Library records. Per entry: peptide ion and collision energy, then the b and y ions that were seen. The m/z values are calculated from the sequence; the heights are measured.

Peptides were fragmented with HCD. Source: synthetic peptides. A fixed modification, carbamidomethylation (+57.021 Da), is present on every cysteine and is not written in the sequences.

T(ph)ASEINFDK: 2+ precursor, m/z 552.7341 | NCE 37
147.11 100 y1
253.06 8 b2
262.14 68 y2
409.21 58 y3
523.25 95 y4
636.34 100 y5
765.38 23 y6
852.41 26 y7
923.45 11 y8

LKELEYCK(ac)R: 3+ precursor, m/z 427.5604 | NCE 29
175.12 14 y1
242.19 7 b2
253.13 9 y3²⁺
334.66 10 y4²⁺
345.22 38 y2
371.23 11 b3
484.31 6 b4
505.26 100 y3
584.29 12 y8²⁺
613.36 9 b5
668.32 51 y4
776.42 2 b6
797.36 7 y5
910.45 6 y6
1039.49 4 y7

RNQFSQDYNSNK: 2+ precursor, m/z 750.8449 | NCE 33
147.11 20 y1
261.16 27 y2
271.15 5 b2
348.19 28 y3
399.21 10 b3
438.70 5 b7²⁺
462.23 14 y4
520.23 2 b8²⁺
546.28 24 b4
577.25 2 b9²⁺
620.77 6 b10²⁺
625.29 25 y5
633.31 15 b5
740.32 6 y6
761.37 23 b6
868.38 2 y7
876.40 100 b7
955.41 5 y8
1039.46 29 b8
1102.48 2 y9
1153.50 30 b9
1240.53 15 b10
1344.58 2 y11
1354.58 13 b11

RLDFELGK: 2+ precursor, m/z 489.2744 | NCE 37
147.11 25 y1
204.13 54 y2
270.19 3 b2
317.22 16 y3
385.22 44 b3
532.29 31 b4
593.33 3 y5
661.33 100 b5
774.41 13 b6
831.44 15 b7